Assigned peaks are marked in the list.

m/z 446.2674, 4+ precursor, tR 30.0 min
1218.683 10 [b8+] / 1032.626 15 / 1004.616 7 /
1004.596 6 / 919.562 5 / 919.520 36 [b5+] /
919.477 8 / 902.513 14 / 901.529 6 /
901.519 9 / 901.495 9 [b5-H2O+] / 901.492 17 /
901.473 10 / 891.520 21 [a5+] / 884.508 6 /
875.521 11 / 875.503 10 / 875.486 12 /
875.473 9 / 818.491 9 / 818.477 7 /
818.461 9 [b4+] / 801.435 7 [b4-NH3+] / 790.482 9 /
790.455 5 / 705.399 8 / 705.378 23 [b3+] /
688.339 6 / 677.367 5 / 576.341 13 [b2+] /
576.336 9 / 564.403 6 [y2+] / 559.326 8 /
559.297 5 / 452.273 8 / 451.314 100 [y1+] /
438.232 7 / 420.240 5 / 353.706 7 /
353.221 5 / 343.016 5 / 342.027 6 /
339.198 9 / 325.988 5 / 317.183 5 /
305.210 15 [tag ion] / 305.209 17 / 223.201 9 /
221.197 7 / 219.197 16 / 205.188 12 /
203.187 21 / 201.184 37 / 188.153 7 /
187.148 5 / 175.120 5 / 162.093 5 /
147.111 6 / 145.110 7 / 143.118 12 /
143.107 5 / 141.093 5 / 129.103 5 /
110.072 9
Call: [iTRAQ8plex]-RDELTLEGIK[iTRAQ8plex]
Probability: 99%
Modified residues: an iTRAQ 8-plex tag on the N-terminus and an iTRAQ 8-plex tag on K10; Error: -5.8 ppm; Backbone bonds with an ion: 6 of 9; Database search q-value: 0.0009; Protein match: RNA helicase (EIF4A3, A0ABI7Z4L7); Residues: 243-252; Measured neutral mass: 1781.040 Da; Stretches of unproven order: R1-D2, L6-G8

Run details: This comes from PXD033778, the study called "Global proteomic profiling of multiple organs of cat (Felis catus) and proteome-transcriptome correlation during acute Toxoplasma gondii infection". Source species: Felis catus. Sample conditions: time: 7 days post-infection. Digested with trypsin. Data were collected on TripleTOF 5600.